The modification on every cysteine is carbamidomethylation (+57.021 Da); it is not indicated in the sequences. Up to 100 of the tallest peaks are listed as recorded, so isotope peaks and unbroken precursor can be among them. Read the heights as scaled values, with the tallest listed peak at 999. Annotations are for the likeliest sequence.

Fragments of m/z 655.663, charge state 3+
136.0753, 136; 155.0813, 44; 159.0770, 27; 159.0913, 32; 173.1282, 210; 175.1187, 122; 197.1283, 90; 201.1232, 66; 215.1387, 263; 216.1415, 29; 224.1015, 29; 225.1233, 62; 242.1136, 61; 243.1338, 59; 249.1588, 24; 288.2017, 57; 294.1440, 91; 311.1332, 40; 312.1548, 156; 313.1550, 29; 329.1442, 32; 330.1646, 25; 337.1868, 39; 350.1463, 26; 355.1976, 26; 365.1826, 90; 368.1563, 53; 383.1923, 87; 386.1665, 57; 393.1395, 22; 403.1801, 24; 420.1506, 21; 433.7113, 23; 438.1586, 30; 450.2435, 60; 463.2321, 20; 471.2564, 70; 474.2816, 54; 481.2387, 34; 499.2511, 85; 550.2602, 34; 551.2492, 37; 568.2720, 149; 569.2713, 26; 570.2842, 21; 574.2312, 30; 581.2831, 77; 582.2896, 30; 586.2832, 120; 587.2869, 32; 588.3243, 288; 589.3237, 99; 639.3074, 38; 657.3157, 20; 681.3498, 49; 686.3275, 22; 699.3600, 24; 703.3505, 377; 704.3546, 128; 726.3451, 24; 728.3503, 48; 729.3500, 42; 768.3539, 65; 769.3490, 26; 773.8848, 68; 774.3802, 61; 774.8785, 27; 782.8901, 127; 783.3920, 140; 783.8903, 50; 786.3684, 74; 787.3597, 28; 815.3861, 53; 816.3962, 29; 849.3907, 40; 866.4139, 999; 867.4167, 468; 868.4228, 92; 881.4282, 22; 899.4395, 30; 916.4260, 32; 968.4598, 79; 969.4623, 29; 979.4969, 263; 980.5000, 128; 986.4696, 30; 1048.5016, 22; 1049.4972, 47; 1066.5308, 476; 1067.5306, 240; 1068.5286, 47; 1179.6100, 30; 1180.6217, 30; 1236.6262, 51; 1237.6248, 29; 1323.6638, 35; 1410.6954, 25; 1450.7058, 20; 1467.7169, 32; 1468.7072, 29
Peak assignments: 136.08 imm Y | 155.08 int PG | 159.08 int SA | 159.09 imm W | 175.12 y1 | 215.14 a2 | 216.14 a2 iso1 | 224.10 int PGS-H2O | 225.12 b2-H2O | 242.11 int PGS | 243.13 b2 | 288.20 y2 | 312.15 b3-H2O | 313.16 b3-H2O iso1 | 329.14 int PGSS | 330.16 b3 | 383.19 b4-H2O | 386.17 int PGSSG | 393.14 int YDN | 433.71 y6++ | 474.28 y3 | 499.25 int PGSSGL | 588.32 y4 | 589.32 y4 iso1 | 686.33 y5-NH3 | 703.35 y5 | 704.35 y5 iso1 | 768.35 b9-H2O | 773.88 y14-H2O++ | 774.38 y14-H2O++ iso1 | 774.88 y14-H2O++ iso2 | 782.89 y14++ | 783.39 y14++ iso1 | 783.89 y14++ iso2 | 786.37 b9 | 849.39 y6-NH3 | 866.41 y6 | 867.42 y6 iso1 | 868.42 y6 iso2 | 881.43 b10-H2O | 899.44 b10 | 968.46 b11-H2O | 969.46 b11-H2O iso1 | 979.50 y7 | 980.50 y7 iso1 | 986.47 b11 | 1049.50 y8-NH3 | 1066.53 y8 | 1067.53 y8 iso1 | 1068.53 y8 iso2 | 1179.61 y9 | 1180.62 y9 iso1 | 1236.63 y10 | 1237.62 y10 iso1 | 1323.66 y11 | 1410.70 y12 | 1467.72 y13
First choice: EISAPGSSGLSIYDNWIR
Probability correct: 99%
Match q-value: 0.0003; From protein: Aminopeptidase NAALADL1 (Naaladl1, Q7M758); Position in protein: 477-494
Likely co-fragmented peptide: SLEEDICSDTSFMFQR, 3+, precursor 655.62. Ions: 201.12 b2 | 450.24 y3 | 574.23 b5 | 581.28 y4 | 728.35 y5 | 815.39 y6 | 916.43 y7

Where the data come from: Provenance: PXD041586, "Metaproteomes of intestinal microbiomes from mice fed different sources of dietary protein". Sample conditions: strain: C57BL/6J; material: feces; treatment: 20% casein protein diet. The digestion used trypsin. Instrument = Q Exactive HF; fragmentation = HCD.